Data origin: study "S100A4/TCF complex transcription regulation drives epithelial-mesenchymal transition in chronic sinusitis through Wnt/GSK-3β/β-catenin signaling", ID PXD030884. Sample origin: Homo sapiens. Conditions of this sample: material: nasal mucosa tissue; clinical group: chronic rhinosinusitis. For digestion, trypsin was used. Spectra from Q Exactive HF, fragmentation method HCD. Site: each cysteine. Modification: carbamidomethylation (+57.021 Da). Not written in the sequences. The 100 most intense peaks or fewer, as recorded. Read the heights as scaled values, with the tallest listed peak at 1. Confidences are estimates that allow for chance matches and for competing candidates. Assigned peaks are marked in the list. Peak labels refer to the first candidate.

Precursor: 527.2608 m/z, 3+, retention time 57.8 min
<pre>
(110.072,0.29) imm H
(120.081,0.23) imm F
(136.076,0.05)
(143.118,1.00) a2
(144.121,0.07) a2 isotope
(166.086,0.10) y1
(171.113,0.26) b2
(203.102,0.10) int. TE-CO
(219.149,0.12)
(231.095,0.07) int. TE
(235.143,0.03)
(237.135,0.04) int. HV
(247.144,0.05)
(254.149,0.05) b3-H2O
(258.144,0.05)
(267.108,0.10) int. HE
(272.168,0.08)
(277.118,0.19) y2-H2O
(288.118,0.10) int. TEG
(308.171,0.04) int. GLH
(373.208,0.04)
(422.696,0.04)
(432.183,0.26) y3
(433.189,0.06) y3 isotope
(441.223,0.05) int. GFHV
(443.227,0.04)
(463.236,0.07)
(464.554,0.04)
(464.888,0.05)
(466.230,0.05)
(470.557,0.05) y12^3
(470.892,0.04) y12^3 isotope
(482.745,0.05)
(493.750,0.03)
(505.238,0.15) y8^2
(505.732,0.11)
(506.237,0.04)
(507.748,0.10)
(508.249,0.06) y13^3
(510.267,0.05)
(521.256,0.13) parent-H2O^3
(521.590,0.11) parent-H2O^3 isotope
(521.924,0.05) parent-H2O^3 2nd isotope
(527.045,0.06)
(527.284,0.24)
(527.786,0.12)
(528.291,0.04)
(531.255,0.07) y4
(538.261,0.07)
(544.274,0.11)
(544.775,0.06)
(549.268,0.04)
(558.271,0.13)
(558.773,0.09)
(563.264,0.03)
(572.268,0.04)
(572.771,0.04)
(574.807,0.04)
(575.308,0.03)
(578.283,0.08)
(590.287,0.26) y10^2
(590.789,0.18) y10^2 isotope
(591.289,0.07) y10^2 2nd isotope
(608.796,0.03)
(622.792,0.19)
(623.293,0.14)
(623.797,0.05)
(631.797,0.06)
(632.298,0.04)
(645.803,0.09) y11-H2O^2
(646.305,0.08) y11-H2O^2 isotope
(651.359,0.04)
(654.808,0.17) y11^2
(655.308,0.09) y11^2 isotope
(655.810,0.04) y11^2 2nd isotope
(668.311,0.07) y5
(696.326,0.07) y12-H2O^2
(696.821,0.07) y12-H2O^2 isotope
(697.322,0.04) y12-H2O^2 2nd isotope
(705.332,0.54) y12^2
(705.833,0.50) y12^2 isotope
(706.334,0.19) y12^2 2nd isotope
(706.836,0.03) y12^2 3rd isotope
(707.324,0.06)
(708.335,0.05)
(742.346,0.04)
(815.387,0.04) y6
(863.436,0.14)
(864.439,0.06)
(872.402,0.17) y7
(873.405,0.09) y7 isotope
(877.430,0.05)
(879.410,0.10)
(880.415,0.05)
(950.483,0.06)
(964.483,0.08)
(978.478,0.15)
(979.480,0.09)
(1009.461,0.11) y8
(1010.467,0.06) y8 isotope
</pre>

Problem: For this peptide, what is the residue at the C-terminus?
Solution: Phenylalanine (F).

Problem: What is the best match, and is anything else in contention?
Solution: GLTEGLHGFHVHEF (prob. 0.99)